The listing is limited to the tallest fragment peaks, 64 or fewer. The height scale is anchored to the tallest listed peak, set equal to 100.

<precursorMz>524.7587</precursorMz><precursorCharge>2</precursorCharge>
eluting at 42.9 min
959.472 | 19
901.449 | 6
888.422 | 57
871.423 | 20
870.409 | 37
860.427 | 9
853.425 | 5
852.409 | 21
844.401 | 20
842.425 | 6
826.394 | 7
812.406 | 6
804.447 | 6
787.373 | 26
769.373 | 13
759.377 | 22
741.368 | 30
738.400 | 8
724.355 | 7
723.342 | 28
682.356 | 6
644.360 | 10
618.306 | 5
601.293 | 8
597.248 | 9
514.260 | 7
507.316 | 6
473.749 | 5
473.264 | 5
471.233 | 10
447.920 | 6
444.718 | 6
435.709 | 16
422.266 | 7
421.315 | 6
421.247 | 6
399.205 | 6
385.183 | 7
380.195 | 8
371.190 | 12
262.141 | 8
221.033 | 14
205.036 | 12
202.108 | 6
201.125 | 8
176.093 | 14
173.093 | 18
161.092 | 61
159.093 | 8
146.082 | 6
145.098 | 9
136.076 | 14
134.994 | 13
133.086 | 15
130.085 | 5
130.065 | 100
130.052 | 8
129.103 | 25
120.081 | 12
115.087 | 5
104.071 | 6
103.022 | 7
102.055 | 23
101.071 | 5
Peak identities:
| m/z | ion |
|---|---|
| 161.092 | y2 +AA |
| 262.141 | y3 +T |
| 804.447 | y7 |
| 514.260 | b4 |
| 601.293 | b5 +S |
| 787.373 | b6 +W |
| 888.422 | b7 +T |
| 444.718 | b7 2+ |
| 959.472 | b8 +A |
| 901.449 | y8-H2O |
| 769.373 | b6-H2O |
| 385.183 | b6-H2O 2+ |
| 870.409 | b7-H2O |
| 435.709 | b7-H2O 2+ |
| 471.233 | b8-H2O 2+ |
| 102.055 | a1 |
| 759.377 | a6 |
| 860.427 | a7 |
| 159.093 | Imm-W |
Best candidate: EDLRSWTAA, probability 99%
Theoretical neutral mass: 1047.4985 Da
Backbone bonds with an ion: 6 of 8
Precursor neutral mass: 1047.503 Da

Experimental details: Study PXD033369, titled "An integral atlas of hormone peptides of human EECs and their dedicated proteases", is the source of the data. The sample is from Homo sapiens. Experimental condition: genotype: wild type. Keep in mind that nobody digested this sample with a protease before measuring it. Which instrument? Orbitrap Exploris 480.